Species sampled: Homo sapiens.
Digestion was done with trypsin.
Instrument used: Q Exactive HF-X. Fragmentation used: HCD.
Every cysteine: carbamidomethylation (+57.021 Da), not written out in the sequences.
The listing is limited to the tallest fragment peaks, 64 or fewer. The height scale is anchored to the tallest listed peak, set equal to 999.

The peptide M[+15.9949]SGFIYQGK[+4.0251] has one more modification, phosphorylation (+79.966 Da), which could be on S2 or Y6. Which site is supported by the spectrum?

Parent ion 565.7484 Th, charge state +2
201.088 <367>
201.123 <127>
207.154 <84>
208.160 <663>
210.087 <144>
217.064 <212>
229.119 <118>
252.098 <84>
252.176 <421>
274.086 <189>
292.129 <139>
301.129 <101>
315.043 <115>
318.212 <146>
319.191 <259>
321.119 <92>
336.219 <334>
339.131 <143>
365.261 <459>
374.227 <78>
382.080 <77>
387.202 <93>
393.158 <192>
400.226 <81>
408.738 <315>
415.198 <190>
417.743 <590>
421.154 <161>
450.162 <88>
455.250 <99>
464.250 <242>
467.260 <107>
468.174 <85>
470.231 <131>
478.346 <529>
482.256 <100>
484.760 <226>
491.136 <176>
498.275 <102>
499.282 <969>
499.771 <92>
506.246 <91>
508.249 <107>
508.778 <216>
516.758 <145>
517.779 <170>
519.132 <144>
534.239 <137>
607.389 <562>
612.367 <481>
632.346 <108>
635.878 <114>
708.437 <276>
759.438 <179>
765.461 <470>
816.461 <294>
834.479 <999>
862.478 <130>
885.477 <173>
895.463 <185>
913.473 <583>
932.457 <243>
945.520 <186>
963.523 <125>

M[+15.9949]S[+79.9663]GFIYQGK[+4.0251], with S2 as the site. What is seen for y(4) at 499.282, y(5) at 612.367 and y(7) at 816.461 fits S2 and does not fit Y6.

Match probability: 99%
Peak annotations: 499.28 is y(4); 208.16 is y(2); 612.37 is y(5); 336.22 is y(3); 816.46 is y(7); 319.19 is y(3)-NH3; 217.06 is b(2)-H3PO4; 274.09 is b(3)-H3PO4; 759.44 is y(6); 491.14 is a(4); 885.48 is y(8)-H3PO4; 421.15 is b(4)-H3PO4; 516.76 is prec-H3PO4^2+; 519.13 is b(4); 534.24 is b(5)-H3PO4; 315.04 is b(2); 482.26 is y(4)-NH3